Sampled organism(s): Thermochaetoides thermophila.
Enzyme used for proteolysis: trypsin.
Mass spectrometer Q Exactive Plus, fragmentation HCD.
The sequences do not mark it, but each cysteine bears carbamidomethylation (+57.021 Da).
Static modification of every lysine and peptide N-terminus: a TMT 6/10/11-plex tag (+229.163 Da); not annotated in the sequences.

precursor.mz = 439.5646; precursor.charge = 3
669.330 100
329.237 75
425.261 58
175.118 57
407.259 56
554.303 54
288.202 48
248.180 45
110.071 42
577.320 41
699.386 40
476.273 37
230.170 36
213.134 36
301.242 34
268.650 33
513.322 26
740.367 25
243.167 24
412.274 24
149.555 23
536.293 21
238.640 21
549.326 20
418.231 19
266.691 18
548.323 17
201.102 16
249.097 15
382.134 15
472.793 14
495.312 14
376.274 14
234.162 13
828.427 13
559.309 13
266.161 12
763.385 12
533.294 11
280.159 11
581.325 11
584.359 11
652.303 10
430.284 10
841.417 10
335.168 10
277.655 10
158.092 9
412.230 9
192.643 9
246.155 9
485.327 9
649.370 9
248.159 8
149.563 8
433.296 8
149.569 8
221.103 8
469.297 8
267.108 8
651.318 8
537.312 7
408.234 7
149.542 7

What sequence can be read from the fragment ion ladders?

Charge 3+ and m/z 439.5646 put the neutral mass of the precursor at 1315.672 Da.

y series, read from the C-terminus, beginning at water plus a proton (19.018):
y1 175.118: +156.100 = R
y2 288.202: +113.084 = L/I
y3 425.261: +137.059 = H
y4 554.303: +129.042 = E
y5 669.330: +115.027 = D
y6 740.367: +71.037 = A
y7 841.417: +101.050 = T
The last y ion falls 475.26 short of MH+, which corresponds to tentatively M(+15.99) + V, after taking off the terminal +229.16, order unknown

From a start of one proton (1.007), the b ions read from the N-terminal end:
b1 329.237: +328.230 = V with the terminal +229.16
b2 476.273: +147.036 = M(+15.99)
b3 577.320: +101.047 = T
b ion 763.385: +186.065 = tentatively W, or A + D, or E + G, order unknown

The peptide assignment is VM(ox)TADEHLR, for which the calculated mass is 1315.676 Da. The masses do not tell L from I, so that choice is not read from the ladders.

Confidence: near certain, 99%
Peak identities:
| m/z | ion |
|---|---|
| 110.071 | H immonium |
| 158.092 | y_1-NH3 |
| 175.118 | y_1 |
| 213.134 | y_3++ |
| 230.170 | intact tag |
| 249.097 | int EH-H2O |
| 267.108 | int EH |
| 268.650 | y_4-H2O++ |
| 277.655 | y_4++ |
| 288.202 | y_2 |
| 301.242 | a_1 |
| 329.237 | b_1 |
| 335.168 | y_5++ |
| 382.134 | int DEH |
| 408.234 | y_3-NH3 |
| 412.274 | b_2-CH4SO |
| 418.231 | parent-CH4SO+++ |
| 425.261 | y_3 |
| 476.273 | b_2 |
| 513.322 | b_3-CH4SO |
| 536.293 | y_4-H2O |
| 549.326 | a_3 |
| 554.303 | y_4 |
| 559.309 | b_3-H2O |
| 577.320 | b_3 |
| 584.359 | b_4-CH4SO |
| 651.318 | y_5-H2O |
| 652.303 | y_5-NH3 |
| 669.330 | y_5 |
| 699.386 | b_5-CH4SO |
| 740.367 | y_6 |
| 763.385 | b_5 |
| 828.427 | b_6-CH4SO |
| 841.417 | y_7 |